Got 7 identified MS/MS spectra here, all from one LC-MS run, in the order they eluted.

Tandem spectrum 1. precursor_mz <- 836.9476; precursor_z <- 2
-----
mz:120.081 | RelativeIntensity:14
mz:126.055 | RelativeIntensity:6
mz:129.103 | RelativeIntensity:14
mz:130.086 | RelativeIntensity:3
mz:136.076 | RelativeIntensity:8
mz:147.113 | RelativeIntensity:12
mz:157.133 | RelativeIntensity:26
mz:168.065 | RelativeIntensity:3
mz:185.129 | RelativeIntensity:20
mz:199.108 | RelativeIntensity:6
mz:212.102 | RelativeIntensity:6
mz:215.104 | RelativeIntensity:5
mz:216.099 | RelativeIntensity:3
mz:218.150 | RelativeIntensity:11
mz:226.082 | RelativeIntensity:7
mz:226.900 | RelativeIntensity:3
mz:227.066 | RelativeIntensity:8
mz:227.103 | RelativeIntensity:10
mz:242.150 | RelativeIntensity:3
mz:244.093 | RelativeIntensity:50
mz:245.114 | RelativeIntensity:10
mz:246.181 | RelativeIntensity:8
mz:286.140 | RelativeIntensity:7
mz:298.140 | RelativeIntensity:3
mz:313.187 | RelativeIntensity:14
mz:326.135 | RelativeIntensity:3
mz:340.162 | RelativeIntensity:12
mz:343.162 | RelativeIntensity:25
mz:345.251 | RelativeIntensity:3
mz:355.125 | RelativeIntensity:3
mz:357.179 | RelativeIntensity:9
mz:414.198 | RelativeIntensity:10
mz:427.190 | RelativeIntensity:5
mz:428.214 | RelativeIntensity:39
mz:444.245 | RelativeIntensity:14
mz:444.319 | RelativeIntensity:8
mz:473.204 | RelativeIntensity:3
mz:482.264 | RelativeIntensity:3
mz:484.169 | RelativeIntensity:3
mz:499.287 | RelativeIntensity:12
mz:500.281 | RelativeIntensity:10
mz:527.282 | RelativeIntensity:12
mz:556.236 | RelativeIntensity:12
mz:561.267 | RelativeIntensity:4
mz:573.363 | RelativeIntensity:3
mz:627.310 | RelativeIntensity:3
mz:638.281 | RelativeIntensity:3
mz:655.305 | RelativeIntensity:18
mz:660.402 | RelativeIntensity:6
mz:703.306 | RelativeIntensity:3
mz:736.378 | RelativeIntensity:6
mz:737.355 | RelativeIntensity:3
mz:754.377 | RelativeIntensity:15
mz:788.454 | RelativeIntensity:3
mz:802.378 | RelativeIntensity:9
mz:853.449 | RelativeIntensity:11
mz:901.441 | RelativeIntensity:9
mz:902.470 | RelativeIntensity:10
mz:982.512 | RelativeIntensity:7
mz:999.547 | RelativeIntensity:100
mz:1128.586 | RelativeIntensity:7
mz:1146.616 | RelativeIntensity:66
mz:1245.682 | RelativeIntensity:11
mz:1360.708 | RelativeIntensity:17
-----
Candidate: AIQDVFPNQSEVVVK, 99%
Modified residues: none | Error: -1.5 ppm | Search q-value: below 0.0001 | Precursor neutral mass: 1671.881 Da
Ions assigned: [(147.113, "y1"), (246.181, "y2"), (345.251, "y3"), (444.319, "y4"), (573.363, "y5"), (660.402, "y6"), (788.454, "y7"), (999.547, "y9"), (500.281, "y9(2+)"), (1146.616, "y10"), (1245.682, "y11"), (1360.708, "y12"), (185.129, "b2"), (313.187, "b3"), (428.214, "b4"), (527.282, "b5"), (129.103, "y1-H2O"), (130.086, "y1-NH3"), (982.512, "y9-NH3"), (736.378, "y13-NH3(2+)"), (754.377, "b7-NH3"), (157.133, "a2"), (499.287, "a5"), (212.102, "internal PN"), (215.104, "internal DV"), (216.099, "internal QS"), (242.150, "internal IQ"), (244.093, "internal QD"), (340.162, "internal PNQ"), (343.162, "internal QDV"), (357.179, "internal IQD"), (556.236, "internal PNQSE"), (655.305, "internal PNQSEV"), (120.081, "imm F")]

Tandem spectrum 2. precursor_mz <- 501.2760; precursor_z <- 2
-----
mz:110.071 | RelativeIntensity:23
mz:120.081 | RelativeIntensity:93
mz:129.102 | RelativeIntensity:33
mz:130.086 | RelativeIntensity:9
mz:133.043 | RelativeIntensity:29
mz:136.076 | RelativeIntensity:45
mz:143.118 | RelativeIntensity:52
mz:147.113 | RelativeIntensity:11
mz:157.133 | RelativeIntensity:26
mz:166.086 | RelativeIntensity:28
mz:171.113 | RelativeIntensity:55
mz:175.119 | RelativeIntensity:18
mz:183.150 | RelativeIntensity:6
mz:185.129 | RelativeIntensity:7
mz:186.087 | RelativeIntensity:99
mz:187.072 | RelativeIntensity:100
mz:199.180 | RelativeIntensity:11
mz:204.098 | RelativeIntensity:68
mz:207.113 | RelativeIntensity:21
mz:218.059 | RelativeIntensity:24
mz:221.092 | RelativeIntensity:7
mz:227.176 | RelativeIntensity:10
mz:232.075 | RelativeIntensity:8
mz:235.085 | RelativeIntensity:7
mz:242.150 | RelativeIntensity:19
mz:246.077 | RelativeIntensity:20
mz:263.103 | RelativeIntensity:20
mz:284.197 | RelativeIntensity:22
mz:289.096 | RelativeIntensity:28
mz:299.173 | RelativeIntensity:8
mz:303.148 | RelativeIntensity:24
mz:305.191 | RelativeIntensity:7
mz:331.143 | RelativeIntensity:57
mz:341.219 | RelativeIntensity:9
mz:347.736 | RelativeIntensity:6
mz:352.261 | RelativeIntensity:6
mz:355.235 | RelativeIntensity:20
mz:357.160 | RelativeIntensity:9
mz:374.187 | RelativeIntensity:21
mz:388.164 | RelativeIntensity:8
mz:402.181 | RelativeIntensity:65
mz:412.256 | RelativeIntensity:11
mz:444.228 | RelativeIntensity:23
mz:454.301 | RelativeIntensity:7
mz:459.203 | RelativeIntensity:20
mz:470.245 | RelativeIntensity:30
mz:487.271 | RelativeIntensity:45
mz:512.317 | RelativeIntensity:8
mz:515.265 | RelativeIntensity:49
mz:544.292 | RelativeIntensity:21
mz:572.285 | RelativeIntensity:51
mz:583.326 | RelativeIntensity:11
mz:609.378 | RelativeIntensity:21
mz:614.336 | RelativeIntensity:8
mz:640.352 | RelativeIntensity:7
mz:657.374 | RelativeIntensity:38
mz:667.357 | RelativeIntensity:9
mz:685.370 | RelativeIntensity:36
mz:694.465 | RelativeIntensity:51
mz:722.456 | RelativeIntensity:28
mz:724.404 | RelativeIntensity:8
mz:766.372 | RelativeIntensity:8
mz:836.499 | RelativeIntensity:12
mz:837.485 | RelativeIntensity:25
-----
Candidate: IAC[Carbamidomethyl]GIIGLQG, 98%
Modified residues: carbamidomethylation on C3 | Error: -0.1 ppm | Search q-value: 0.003 | Precursor neutral mass: 1000.537 Da
Ions assigned: [(204.098, "y2"), (185.129, "b2"), (402.181, "b4"), (515.265, "b5"), (685.370, "b7"), (186.087, "y2-H2O"), (187.072, "y2-NH3"), (299.173, "y3-H2O"), (667.357, "b7-H2O"), (157.133, "a2"), (374.187, "a4"), (487.271, "a5"), (657.374, "a7"), (284.197, "internal GII"), (289.096, "internal AC[Carbamidomethyl]G"), (331.143, "internal C[Carbamidomethyl]GI"), (341.219, "internal GIIG"), (412.256, "internal IGLQ"), (444.228, "internal C[Carbamidomethyl]GII"), (133.043, "imm C(cam)")]

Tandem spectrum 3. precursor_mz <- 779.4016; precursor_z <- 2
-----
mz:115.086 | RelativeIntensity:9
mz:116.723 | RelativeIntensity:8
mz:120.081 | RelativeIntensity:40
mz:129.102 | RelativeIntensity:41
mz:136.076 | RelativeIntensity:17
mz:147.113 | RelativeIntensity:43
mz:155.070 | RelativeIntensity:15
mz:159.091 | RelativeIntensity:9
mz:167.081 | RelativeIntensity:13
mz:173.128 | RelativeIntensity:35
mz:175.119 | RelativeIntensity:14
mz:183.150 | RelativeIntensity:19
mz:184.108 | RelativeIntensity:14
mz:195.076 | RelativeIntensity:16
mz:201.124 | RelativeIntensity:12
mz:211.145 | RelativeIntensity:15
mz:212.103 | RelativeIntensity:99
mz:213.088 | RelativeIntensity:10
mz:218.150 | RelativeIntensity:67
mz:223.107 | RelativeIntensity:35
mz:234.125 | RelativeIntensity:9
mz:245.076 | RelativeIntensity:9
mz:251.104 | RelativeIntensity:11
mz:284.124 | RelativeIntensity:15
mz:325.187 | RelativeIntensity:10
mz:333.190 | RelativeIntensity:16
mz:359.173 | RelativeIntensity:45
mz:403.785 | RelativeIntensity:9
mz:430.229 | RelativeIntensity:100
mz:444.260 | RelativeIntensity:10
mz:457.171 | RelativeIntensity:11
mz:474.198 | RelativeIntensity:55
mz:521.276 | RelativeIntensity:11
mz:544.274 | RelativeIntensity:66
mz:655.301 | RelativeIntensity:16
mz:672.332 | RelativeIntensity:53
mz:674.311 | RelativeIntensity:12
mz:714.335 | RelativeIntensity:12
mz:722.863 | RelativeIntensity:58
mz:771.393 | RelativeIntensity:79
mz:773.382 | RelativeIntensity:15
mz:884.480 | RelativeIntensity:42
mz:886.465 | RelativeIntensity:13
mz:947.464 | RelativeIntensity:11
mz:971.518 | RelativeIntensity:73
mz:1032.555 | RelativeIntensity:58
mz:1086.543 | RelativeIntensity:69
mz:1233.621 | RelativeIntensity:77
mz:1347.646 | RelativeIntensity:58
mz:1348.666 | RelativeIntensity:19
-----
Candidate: IPNFDSLVQNPDAK, 99%
Modified residues: none | Error: +3.3 ppm | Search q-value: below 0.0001 | Precursor neutral mass: 1556.789 Da
Ions assigned: [(147.113, "y1"), (218.150, "y2"), (430.229, "y4"), (544.274, "y5"), (672.332, "y6"), (771.393, "y7"), (884.480, "y8"), (971.518, "y9"), (1086.543, "y10"), (1233.621, "y11"), (1347.646, "y12"), (722.863, "y13(2+)"), (211.145, "b2"), (325.187, "b3"), (674.311, "b6"), (886.465, "b8"), (129.102, "y1-H2O"), (201.124, "y2-NH3"), (655.301, "y6-NH3"), (714.335, "y13-NH3(2+)"), (183.150, "a2"), (184.108, "internal PN-CO"), (212.103, "internal PN"), (213.088, "internal PD"), (284.124, "internal PDA"), (359.173, "internal PNF"), (474.198, "internal PNFD"), (120.081, "imm F")]

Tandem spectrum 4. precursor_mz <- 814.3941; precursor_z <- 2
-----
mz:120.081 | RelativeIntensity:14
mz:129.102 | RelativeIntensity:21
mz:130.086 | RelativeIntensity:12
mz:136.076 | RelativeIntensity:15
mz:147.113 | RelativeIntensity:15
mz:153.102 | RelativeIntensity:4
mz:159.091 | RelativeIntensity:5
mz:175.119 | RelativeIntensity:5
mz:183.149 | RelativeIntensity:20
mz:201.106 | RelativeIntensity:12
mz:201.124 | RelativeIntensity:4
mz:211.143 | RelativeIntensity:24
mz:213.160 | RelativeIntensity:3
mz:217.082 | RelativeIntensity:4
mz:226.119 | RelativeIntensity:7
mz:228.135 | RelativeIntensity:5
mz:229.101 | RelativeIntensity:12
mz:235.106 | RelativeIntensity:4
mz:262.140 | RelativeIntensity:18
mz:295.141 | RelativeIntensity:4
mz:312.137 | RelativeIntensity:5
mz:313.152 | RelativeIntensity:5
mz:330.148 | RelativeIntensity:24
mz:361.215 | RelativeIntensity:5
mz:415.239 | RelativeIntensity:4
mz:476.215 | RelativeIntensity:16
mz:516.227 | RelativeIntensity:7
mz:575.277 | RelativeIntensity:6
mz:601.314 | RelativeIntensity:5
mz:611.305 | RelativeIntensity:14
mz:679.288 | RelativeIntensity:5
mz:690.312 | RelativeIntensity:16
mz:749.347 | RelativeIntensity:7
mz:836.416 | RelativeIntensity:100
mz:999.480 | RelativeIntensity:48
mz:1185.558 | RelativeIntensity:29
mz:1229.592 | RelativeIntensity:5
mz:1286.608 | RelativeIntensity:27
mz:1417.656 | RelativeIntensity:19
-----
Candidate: LPMTWYPQSYVDK, 99%
Modified residues: none | Error: -1.0 ppm | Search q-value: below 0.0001 | Precursor neutral mass: 1626.774 Da
Ions assigned: [(147.113, "y1"), (262.140, "y2"), (611.305, "y5"), (836.416, "y7"), (999.480, "y8"), (1185.558, "y9"), (1286.608, "y10"), (1417.656, "y11"), (211.143, "b2"), (129.102, "y1-H2O"), (130.086, "y1-NH3"), (749.347, "y12-NH3(2+)"), (183.149, "a2"), (201.106, "internal PM-CO"), (226.119, "internal PQ"), (229.101, "internal PM"), (295.141, "internal PQS-H2O"), (312.137, "internal PMT-H2O"), (313.152, "internal PQS"), (330.148, "internal PMT"), (476.215, "internal YPQS"), (516.227, "internal PMTW"), (679.288, "internal PMTWY"), (690.312, "internal PQSYVD"), (136.076, "imm Y"), (159.091, "imm W")]

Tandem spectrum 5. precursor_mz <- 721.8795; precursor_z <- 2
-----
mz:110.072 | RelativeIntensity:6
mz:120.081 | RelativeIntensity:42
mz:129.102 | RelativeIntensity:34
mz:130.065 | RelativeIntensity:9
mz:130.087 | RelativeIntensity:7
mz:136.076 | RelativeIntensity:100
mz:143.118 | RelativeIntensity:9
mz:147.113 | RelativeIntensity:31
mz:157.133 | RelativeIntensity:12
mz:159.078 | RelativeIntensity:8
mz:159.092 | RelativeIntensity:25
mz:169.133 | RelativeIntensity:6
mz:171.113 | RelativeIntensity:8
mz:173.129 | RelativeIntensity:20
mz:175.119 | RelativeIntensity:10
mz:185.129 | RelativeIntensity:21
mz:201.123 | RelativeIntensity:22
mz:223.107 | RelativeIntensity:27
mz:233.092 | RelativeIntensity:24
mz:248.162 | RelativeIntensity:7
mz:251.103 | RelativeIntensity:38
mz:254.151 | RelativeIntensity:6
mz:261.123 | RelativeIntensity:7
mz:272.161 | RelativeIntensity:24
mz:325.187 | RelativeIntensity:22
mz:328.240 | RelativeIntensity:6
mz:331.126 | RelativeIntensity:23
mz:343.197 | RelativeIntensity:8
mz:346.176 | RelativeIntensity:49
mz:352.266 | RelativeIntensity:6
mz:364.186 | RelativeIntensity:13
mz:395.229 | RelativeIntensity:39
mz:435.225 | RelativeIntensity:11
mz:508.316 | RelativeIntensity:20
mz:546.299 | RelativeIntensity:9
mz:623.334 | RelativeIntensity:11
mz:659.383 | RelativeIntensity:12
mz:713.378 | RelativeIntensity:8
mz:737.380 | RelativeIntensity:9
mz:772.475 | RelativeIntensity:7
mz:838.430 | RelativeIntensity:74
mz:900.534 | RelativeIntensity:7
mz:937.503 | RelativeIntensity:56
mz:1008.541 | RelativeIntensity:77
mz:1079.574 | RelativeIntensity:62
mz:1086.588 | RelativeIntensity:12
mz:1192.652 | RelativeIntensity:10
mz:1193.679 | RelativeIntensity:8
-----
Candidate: YSLAAVTNDIFTK, 99%
Modified residues: none | Error: -0.6 ppm | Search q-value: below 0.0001 | Precursor neutral mass: 1441.744 Da
Ions assigned: [(147.113, "y1"), (248.162, "y2"), (395.229, "y3"), (508.316, "y4"), (623.334, "y5"), (737.380, "y6"), (838.430, "y7"), (937.503, "y8"), (1008.541, "y9"), (1079.574, "y10"), (1192.652, "y11"), (251.103, "b2"), (364.186, "b3"), (435.225, "b4"), (129.102, "y1-H2O"), (130.087, "y1-NH3"), (233.092, "b2-H2O"), (346.176, "b3-H2O"), (223.107, "a2"), (713.378, "precursor-NH3(2+)"), (143.118, "internal AV-CO"), (157.133, "internal LA-CO"), (171.113, "internal AV"), (173.129, "internal SL-CO"), (185.129, "internal LA"), (201.123, "internal SL"), (254.151, "internal SLA-H2O"), (272.161, "internal SLA"), (331.126, "internal TND"), (343.197, "internal SLAA"), (120.081, "imm F"), (136.076, "imm Y")]

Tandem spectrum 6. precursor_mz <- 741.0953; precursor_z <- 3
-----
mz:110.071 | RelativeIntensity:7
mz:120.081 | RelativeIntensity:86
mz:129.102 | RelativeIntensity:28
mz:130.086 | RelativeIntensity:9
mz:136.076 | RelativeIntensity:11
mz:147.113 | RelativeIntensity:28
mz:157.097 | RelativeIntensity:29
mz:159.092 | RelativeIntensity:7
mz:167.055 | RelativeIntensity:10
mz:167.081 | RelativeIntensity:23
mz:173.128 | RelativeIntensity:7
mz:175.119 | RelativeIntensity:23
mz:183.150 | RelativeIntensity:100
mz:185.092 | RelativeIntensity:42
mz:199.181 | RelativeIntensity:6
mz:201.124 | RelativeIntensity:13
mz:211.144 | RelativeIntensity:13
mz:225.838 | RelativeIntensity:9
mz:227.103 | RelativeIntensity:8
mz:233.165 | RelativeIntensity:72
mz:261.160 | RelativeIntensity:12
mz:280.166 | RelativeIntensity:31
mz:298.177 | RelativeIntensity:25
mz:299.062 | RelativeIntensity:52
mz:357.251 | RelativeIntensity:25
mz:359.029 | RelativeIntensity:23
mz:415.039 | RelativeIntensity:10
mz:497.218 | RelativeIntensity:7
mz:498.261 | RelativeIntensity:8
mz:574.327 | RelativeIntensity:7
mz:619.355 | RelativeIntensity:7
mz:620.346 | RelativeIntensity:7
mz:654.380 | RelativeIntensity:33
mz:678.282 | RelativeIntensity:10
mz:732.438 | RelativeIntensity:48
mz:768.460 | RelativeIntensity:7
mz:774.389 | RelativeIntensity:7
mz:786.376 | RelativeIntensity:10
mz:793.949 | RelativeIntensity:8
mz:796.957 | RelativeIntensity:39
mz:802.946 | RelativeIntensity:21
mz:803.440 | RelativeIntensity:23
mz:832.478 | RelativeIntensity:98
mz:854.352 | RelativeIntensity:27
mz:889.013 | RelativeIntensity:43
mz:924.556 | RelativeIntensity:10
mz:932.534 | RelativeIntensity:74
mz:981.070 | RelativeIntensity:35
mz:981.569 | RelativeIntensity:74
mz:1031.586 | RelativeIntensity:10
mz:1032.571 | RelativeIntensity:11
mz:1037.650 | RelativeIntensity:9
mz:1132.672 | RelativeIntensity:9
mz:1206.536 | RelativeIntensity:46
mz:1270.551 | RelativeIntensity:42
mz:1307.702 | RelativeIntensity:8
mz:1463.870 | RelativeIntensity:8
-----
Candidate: LFPSLAEGQQIIRPLSNPIK, 99%
Modified residues: none | Error: +0.5 ppm | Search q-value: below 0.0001 | Precursor neutral mass: 2220.264 Da
Ions assigned: [(147.113, "y1"), (357.251, "y3"), (768.460, "y7"), (924.556, "y8"), (1037.650, "y9"), (1463.870, "y13"), (732.438, "y13(2+)"), (796.957, "y14(2+)"), (889.013, "y16(2+)"), (932.534, "y17(2+)"), (981.070, "y18(2+)"), (261.160, "b2"), (832.478, "b15(2+)"), (129.102, "y1-H2O"), (130.086, "y1-NH3"), (654.380, "y6-NH3"), (233.165, "a2"), (157.097, "internal PS-CO"), (167.081, "internal PS-H2O"), (173.128, "internal SL-CO"), (183.150, "internal PL-CO"), (185.092, "internal PS"), (201.124, "internal SL"), (211.144, "internal PL"), (280.166, "internal PSL-H2O"), (298.177, "internal PSL"), (120.081, "imm F"), (981.569, "y18(2+)+i")]

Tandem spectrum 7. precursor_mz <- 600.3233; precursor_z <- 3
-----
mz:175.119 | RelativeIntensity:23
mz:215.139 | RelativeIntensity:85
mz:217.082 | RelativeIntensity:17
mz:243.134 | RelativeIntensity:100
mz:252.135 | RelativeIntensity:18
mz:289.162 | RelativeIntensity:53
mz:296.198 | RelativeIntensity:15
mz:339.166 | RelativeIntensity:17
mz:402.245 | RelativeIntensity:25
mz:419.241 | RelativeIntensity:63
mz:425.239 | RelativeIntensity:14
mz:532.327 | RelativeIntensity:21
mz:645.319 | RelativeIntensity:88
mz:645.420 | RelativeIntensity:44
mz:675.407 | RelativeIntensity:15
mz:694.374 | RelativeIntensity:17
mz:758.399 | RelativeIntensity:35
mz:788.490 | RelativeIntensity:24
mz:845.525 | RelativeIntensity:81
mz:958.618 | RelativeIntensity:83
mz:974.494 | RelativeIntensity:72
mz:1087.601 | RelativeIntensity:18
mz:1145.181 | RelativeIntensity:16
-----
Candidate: ELSPATLLSELNEIGGR, 90%
Modified residues: none | Error: +0.5 ppm | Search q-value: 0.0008 | Precursor neutral mass: 1797.948 Da
Ions assigned: [(175.119, "y1"), (289.162, "y3"), (402.245, "y4"), (974.494, "y9"), (243.134, "b2"), (694.374, "b7-H2O"), (215.139, "a2"), (217.082, "internal SE")]

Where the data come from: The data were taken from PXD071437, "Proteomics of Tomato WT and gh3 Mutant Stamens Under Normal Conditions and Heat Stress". The material is from Solanum lycopersicum. Proteomes of tomato Micro-Tom wild type and gh3 mutant stamens are compared. Stamens from 10 mm buds were sampled under normal conditions and after 5 days of heat stress. The design tests genotype and heat effects. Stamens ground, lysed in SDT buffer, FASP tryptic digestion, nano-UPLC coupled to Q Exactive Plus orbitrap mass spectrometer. Conditions of this sample: strain: Micro-Tom; material: stamens from 10 mm floral buds. Protein digestion was performed with trypsin.